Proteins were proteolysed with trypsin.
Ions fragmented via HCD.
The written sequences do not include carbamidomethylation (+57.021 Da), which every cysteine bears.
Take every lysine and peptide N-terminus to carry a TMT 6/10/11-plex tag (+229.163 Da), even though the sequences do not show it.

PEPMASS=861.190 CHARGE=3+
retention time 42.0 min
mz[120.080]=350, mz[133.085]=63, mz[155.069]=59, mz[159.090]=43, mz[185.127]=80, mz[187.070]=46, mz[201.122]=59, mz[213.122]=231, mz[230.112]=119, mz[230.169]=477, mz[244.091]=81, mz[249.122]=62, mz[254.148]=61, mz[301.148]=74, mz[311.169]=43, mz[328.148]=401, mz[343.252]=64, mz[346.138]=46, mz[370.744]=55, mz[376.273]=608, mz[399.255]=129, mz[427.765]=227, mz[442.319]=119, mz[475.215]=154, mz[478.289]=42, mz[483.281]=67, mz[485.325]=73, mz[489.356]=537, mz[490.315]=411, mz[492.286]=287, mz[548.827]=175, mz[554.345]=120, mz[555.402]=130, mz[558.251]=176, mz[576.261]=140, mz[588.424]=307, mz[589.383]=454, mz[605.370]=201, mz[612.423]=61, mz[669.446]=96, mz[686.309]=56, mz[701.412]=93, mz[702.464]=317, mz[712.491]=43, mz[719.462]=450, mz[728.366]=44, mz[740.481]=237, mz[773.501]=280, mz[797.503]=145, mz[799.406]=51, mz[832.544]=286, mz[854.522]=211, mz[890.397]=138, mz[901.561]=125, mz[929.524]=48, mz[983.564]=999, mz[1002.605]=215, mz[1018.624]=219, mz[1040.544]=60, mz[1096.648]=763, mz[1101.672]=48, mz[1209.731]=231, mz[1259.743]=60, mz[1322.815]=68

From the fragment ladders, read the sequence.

With a charge of 3+, the precursor at m/z 861.190 amounts to 2580.548 Da as a neutral molecule.

y series, C-terminal end first, starting from the mass of water plus a proton (19.018):
y1 376.273: +357.255 = K(+229.16)
y2 490.315: +114.042 = N
y3 589.383: +99.068 = V
y4 702.464: +113.081 = L/I
y5 773.501: +71.037 = A
y6 901.561: +128.060 = Q
y7 1002.605: +101.044 = T
y8 1101.672: +99.067 = V
y10 1259.743: +158.071 = possibly A + S, or G + T (order not shown)
Last y ion to whole peptide (MH+): 1321.81 = a stretch of undetermined residues

Reading the b ions from the N-terminus, with a proton (1.007) as the start:
b1 343.252: +342.245 = L/I with the terminal +229.16
b2 442.319: +99.067 = V
b3 555.402: +113.083 = L/I
b4 612.423: +57.021 = G
b5 669.446: +57.023 = G
b6 740.481: +71.035 = A
b7 797.503: +57.022 = G
b8 854.522: +57.019 = G
b9 983.564: +129.042 = E
b10 1096.648: +113.084 = L/I
b11 1209.731: +113.083 = L/I
b12 1322.815: +113.084 = L/I

These steps get as far as LVLGGAGGELLL[158.071]VTQALVNK, leaving the gaps open. L is written for L/I.

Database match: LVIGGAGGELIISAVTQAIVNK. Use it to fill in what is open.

158.071 = SA (calculated 158.069)
Its calculated mass is 2580.562 Da, and the precursor gives 2580.548.

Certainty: 0.99
Interpreted peaks:
m/z 185.127: internal AI
m/z 187.070: internal GE
m/z 201.122: internal IS
m/z 230.112: internal TQ
m/z 230.169: tag ion
m/z 244.091: internal GGE
m/z 301.148: internal TQA
m/z 343.252: b(1)
m/z 376.273: y(1)
m/z 442.319: b(2)
m/z 490.315: y(2)
m/z 555.402: b(3)
m/z 589.383: y(3)
m/z 612.423: b(4)
m/z 669.446: b(5)
m/z 702.464: y(4)
m/z 712.491: a(6)
m/z 740.481: b(6)
m/z 773.501: y(5)
m/z 797.503: b(7)
m/z 854.522: b(8)
m/z 901.561: y(6)
m/z 983.564: b(9)
m/z 1002.605: y(7)
m/z 1096.648: b(10)
m/z 1101.672: y(8)
m/z 1209.731: b(11)
m/z 1259.743: y(10)
m/z 1322.815: b(12)
Further peaks fit a co-eluting peptide: LAACFLDSM[Oxidation]ATLGLAAYGYGIR (3+), giving b(3) 485.325, y(6) 728.366, y(7) 799.406, y(10) 1040.544